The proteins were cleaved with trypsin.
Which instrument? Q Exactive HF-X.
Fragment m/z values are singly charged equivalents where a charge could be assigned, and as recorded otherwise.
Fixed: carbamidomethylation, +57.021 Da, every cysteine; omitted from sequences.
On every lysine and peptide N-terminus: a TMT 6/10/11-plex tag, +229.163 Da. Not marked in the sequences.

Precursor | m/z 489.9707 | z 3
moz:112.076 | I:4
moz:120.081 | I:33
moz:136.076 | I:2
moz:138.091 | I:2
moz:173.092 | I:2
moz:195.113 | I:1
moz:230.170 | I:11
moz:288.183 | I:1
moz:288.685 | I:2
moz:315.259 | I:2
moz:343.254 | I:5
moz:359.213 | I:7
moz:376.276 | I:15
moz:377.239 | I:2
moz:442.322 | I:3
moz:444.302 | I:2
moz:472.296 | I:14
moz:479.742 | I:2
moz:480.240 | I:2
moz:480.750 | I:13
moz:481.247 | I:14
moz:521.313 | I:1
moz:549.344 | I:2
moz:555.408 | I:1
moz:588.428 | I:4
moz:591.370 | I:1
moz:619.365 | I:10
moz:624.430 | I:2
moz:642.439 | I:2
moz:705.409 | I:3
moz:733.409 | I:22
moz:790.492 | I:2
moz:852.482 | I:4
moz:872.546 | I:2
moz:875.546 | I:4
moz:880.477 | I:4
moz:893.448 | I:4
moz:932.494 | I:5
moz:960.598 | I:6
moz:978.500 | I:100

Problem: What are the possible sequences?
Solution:
  EIFNFVLK 0.99

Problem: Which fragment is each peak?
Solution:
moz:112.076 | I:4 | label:none
moz:120.081 | I:33 | label:F immonium
moz:136.076 | I:2 | label:none
moz:138.091 | I:2 | label:none
moz:173.092 | I:2 | label:none
moz:195.113 | I:1 | label:none
moz:230.170 | I:11 | label:intact tag
moz:288.183 | I:1 | label:none
moz:288.685 | I:2 | label:none
moz:315.259 | I:2 | label:none
moz:343.254 | I:5 | label:none
moz:359.213 | I:7 | label:b1+
moz:376.276 | I:15 | label:y1+
moz:377.239 | I:2 | label:none
moz:442.322 | I:3 | label:none
moz:444.302 | I:2 | label:a2+
moz:472.296 | I:14 | label:b2+
moz:479.742 | I:2 | label:none
moz:480.240 | I:2 | label:none
moz:480.750 | I:13 | label:none
moz:481.247 | I:14 | label:none
moz:521.313 | I:1 | label:none
moz:549.344 | I:2 | label:none
moz:555.408 | I:1 | label:none
moz:588.428 | I:4 | label:y3+
moz:591.370 | I:1 | label:a3+
moz:619.365 | I:10 | label:b3+
moz:624.430 | I:2 | label:none
moz:642.439 | I:2 | label:none
moz:705.409 | I:3 | label:a4+
moz:733.409 | I:22 | label:b4+
moz:790.492 | I:2 | label:none
moz:852.482 | I:4 | label:a5+
moz:872.546 | I:2 | label:none
moz:875.546 | I:4 | label:none
moz:880.477 | I:4 | label:b5+
moz:893.448 | I:4 | label:none
moz:932.494 | I:5 | label:none
moz:960.598 | I:6 | label:none
moz:978.500 | I:100 | label:none

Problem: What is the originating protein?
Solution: DNA-dependent protein kinase catalytic subunit (PRKDC, P78527), residues 247 to 254.

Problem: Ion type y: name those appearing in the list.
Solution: y1 and y3.

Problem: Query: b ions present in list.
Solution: b1, b2, b3, b4 and b5.